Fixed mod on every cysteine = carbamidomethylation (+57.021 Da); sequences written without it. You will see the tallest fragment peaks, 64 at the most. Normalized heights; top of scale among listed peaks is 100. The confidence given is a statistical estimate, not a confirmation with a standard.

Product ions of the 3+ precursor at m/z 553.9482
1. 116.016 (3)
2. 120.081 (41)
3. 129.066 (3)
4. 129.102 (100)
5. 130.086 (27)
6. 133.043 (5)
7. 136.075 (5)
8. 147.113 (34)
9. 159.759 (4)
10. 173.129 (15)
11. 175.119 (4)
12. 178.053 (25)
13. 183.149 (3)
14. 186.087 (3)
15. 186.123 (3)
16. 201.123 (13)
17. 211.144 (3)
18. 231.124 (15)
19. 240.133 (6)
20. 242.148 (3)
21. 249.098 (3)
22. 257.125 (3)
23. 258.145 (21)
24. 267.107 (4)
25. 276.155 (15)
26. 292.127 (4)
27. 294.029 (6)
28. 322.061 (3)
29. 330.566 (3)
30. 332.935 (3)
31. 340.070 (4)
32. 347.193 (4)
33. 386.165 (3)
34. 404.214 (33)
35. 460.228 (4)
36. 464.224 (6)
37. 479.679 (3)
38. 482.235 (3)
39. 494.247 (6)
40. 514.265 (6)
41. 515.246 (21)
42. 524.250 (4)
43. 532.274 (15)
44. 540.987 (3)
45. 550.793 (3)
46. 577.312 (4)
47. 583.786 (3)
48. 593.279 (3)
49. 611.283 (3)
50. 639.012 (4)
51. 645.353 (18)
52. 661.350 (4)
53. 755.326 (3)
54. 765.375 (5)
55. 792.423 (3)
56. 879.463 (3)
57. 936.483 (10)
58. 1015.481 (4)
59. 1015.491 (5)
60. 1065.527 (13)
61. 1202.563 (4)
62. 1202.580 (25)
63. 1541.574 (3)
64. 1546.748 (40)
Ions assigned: 120.08 -> immonium F; 129.07 -> int GA; 129.10 -> y1-H2O; 130.09 -> y1-NH3; 147.11 -> y1; 173.13 -> a2; 186.09 -> int QG; 201.12 -> b2; 242.15 -> int IQ; 249.10 -> int HE-H2O; 257.13 -> int QGA; 258.15 -> y2-H2O; 267.11 -> int HE; 276.16 -> y2; 292.13 -> int GSF; 347.19 -> y3; 386.17 -> int QGAE; 404.21 -> y4; 460.23 -> y9-NH3++; 482.24 -> int SEKH; 514.27 -> y5-H2O; 515.25 -> y5-NH3; 532.27 -> y5; 577.31 -> b5-H2O; 593.28 -> y11-NH3++; 645.35 -> y6; 792.42 -> y7; 879.46 -> y8; 936.48 -> y9; 1015.48 -> b9; 1065.53 -> y10; 1202.58 -> y11; 1546.75 -> y14
Top candidate: LSEKHEGSFIQGAEK - 99%
Mods: none | Formula: C72H114N20O25 | Precursor error: -2.2 ppm | Cleavages seen: 13 of 14 | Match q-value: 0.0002 | Organism: Homo sapiens | Neutral mass: 1658.823 Da

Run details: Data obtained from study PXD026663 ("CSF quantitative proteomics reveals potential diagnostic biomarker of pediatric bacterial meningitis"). Source organism: Homo sapiens. The sample: material: cerebrospinal fluid. Peptides were generated by digestion with trypsin. Mass spectrometer used: Q Exactive. The peak lists were processed by MaxQuant, which moves fragments of known charge to their 1+ m/z.